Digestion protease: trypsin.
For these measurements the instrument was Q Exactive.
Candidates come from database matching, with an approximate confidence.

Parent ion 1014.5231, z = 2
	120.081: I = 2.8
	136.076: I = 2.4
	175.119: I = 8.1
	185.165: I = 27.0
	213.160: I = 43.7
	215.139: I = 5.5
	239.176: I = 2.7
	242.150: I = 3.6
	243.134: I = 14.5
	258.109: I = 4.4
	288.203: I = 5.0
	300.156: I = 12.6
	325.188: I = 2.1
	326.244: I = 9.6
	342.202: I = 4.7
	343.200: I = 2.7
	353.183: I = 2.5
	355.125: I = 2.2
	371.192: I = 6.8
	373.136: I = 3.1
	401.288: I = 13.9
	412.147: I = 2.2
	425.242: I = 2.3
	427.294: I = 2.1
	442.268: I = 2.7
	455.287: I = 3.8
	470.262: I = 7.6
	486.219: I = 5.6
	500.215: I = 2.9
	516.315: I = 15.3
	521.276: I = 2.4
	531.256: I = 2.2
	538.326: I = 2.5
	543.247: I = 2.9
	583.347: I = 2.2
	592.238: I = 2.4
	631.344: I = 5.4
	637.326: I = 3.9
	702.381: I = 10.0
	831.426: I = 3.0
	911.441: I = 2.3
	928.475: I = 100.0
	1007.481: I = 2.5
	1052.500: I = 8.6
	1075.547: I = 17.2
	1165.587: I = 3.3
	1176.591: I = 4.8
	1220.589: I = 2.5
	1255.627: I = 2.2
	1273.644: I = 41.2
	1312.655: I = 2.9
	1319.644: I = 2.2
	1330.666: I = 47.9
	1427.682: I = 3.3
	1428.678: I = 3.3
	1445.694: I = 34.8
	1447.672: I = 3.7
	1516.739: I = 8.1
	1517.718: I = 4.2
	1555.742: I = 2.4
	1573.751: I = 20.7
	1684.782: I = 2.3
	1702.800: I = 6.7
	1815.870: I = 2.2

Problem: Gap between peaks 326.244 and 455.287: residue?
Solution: gap=129.043; residue=glutamate (E); residue mass=129.043

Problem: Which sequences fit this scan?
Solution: LVLEGAN(deam)GPTFPEADDILR [0.99]

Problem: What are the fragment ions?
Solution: {"y8": 928.475, "y12": 1330.666, "b2": 213.160, "y11": 1273.644, "y13": 1445.694, "a2": 185.165, "y15": 1573.751, "y9": 1075.547, "y4": 516.315, "int(LE)": 243.134, "y3": 401.288, "int(LEG)": 300.156, "y6": 702.381, "b3": 326.244, "y1": 175.119, "y14": 1516.739, "int(LEGA)": 371.192, "y16": 1702.800, "int(LE-CO)": 215.139, "y5": 631.344, "y2": 288.203, "y10": 1176.591, "int(VLE)": 342.202, "int(EGA)": 258.109, "y11++": 637.326, "b4": 455.287, "y13-NH3": 1428.678, "y13-H2O": 1427.682, "int(EGAN(deam))": 373.136, "y7": 831.426, "y12-H2O": 1312.655, "immonium F": 120.081, "y15-H2O": 1555.742, "y16-H2O": 1684.782, "y8-NH3": 911.441, "y17": 1815.870, "y11-H2O": 1255.627, "b6": 583.347, "a4": 427.294}

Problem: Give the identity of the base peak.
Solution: That's y8 at m/z 928.475, in other words the last 8 residues (PEADDILR), charge 1+.

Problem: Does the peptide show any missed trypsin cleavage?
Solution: No.